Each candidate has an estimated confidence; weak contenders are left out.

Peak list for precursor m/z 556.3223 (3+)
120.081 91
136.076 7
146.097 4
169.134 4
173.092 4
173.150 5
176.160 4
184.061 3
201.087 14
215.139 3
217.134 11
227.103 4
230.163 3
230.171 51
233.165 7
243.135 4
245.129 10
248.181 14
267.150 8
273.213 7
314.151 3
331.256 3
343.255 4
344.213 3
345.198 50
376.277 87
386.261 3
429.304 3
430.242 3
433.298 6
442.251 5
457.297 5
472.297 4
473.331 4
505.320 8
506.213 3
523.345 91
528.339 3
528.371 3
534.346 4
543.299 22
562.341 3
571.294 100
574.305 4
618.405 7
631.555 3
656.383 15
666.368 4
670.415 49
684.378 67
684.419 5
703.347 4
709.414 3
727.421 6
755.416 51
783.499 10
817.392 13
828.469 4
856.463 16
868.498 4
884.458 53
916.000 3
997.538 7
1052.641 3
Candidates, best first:
1. [TMT6plex]-DPEIAELFFK[TMT6plex]	99%
Modifications: a TMT 6/10/11-plex tag on the N-terminus and a TMT 6/10/11-plex tag on K10
Theoretical neutral mass: 1665.9384 Da
Error: +4.0 ppm
Matched intensity: 80%
Bonds covered: 9 of 9
Species: Mus musculus
Precursor neutral mass: 1665.945 Da
Peak annotations:
120.081 91 immonium F
136.076 7 n/a
146.097 4 n/a
169.134 4 n/a
173.092 4 AE-CO internal
173.150 5 n/a
176.160 4 n/a
184.061 3 n/a
201.087 14 AE internal
215.139 3 EI-CO internal
217.134 11 n/a
227.103 4 PE internal
230.163 3 n/a
230.171 51 cleaved tag
233.165 7 n/a
243.135 4 EI internal
245.129 10 n/a
248.181 14 n/a
267.150 8 n/a
273.213 7 n/a
314.151 3 n/a
331.256 3 n/a
343.255 4 n/a
344.213 3 n/a
345.198 50 b1
376.277 87 y1
386.261 3 n/a
429.304 3 n/a
430.242 3 n/a
433.298 6 n/a
442.251 5 b2
457.297 5 n/a
472.297 4 n/a
473.331 4 n/a
505.320 8 n/a
506.213 3 n/a
523.345 91 y2
528.339 3 n/a
528.371 3 n/a
534.346 4 n/a
543.299 22 a3
562.341 3 n/a
571.294 100 b3
574.305 4 n/a
618.405 7 n/a
631.555 3 n/a
656.383 15 a4
666.368 4 b4-H2O
670.415 49 y3
684.378 67 b4
684.419 5 n/a
703.347 4 n/a
709.414 3 n/a
727.421 6 a5
755.416 51 b5
783.499 10 y4
817.392 13 n/a
828.469 4 n/a
856.463 16 a6
868.498 4 n/a
884.458 53 b6
916.000 3 n/a
997.538 7 b7
1052.641 3 n/a

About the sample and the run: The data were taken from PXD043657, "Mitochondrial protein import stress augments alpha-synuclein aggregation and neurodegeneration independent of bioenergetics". The sample under study is from Mus musculus. Sample conditions: material: spinal cord, Triton X-100 insoluble fraction; extract: 0.5% Triton X-100 insoluble fraction. Digestion protease: trypsin. Instrument = Orbitrap Fusion Lumos.